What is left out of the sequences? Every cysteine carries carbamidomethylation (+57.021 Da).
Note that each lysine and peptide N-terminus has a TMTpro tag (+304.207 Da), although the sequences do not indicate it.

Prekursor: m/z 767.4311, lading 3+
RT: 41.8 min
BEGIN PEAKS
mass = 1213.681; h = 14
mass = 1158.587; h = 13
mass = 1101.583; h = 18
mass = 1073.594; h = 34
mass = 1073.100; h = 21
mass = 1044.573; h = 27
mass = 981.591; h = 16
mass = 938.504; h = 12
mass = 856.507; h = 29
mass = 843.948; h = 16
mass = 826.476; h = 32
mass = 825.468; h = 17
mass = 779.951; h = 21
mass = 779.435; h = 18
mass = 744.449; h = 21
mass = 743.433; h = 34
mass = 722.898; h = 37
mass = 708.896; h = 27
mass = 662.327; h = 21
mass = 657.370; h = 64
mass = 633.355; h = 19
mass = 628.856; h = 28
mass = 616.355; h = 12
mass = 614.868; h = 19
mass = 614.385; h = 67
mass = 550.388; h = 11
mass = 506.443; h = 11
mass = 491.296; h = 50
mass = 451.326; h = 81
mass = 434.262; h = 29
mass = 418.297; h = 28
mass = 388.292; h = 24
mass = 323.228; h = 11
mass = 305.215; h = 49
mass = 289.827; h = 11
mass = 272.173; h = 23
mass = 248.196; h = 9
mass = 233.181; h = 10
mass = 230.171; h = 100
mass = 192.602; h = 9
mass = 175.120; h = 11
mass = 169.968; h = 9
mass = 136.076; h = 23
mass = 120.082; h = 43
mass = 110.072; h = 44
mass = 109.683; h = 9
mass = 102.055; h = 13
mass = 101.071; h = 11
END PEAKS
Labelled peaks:
101.07 immonium Q
102.06 immonium E
120.08 immonium F
136.08 immonium Y
305.22 cleaved tag
434.26 b(1)
451.33 y(1)
491.30 b(3)^2
614.39 y(2)
628.86 b(5)^2
657.37 b(6)^2
722.90 b(7)^2
743.43 y(3)
779.44 b(8)^2
843.95 b(9)^2
856.51 y(4)
981.59 b(3)
1044.57 y(6)
Call: EKDFQGMLEYK - 99%
Calculated mass: 2299.2704 Da
Mass error: +0.5 ppm
Cleavages seen: 8 of 10
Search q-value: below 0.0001
Source protein: Unconventional myosin-Va (Myo5a, Q99104)
Residues: 1468-1478

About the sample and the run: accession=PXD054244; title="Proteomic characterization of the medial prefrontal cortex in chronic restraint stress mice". Organism of origin: Mus musculus. The sample: material: medial prefrontal cortex. The proteins underwent trypsin digestion. Source instrument: Orbitrap Fusion Lumos.